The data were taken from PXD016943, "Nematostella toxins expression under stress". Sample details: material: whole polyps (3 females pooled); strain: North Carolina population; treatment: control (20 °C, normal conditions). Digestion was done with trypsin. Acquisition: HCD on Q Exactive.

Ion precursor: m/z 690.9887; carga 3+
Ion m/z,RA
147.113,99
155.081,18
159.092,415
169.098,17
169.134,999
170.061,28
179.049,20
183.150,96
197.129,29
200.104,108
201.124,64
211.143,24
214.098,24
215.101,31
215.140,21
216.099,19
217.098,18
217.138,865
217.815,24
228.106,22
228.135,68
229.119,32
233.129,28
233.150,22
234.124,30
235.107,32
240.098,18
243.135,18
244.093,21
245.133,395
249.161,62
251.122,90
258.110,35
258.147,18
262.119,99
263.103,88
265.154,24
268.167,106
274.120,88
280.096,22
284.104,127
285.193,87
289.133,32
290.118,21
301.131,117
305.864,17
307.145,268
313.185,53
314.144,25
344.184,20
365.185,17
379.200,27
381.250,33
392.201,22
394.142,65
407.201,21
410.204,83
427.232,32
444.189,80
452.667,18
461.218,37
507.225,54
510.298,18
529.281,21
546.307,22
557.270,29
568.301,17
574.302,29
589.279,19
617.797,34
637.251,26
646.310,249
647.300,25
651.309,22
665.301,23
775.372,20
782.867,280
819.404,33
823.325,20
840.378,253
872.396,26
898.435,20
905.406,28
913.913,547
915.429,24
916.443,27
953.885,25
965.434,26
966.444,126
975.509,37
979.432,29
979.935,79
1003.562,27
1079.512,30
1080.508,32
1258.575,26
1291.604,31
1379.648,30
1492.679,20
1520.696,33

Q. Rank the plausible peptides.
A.
* LMFDWSGGSDRPASGSLC[Carbamidomethyl]K - 99%

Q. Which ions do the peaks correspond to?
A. a2 at 217.138, y17²⁺ at 913.913, Imm-W at 159.092, b2 at 245.133, y15²⁺ at 782.867, y2 at 307.145, y16²⁺ at 840.378, y13²⁺ at 646.310, y1 at 147.113, internal WS at 274.120, internal FD at 263.103, y8²⁺ at 410.204, internal MFD at 394.142, internal SL at 201.124, b4 at 507.225, y9 at 975.509, y12²⁺ at 617.797, y8 at 819.404, y2-H2O at 289.133, internal FD-CO at 235.107, y13 at 1291.604, y18²⁺ at 979.432, y17-NH3²⁺ at 905.406, b3 at 392.201, y6 at 651.309, y2-NH3 at 290.118, internal ASG at 216.099, y11²⁺ at 589.279, internal GSL at 258.147, internal PA at 169.098

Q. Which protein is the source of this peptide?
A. Dihydropteridine reductase (NEMVEDRAFT_v1g242045, A7S0R5), residues 208 to 226.

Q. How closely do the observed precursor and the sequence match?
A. Calculation gives m/z 690.9839, hence an error of +6.9 ppm.

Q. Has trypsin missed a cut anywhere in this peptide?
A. The peptide contains none.

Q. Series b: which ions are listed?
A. b2, b3 and b4.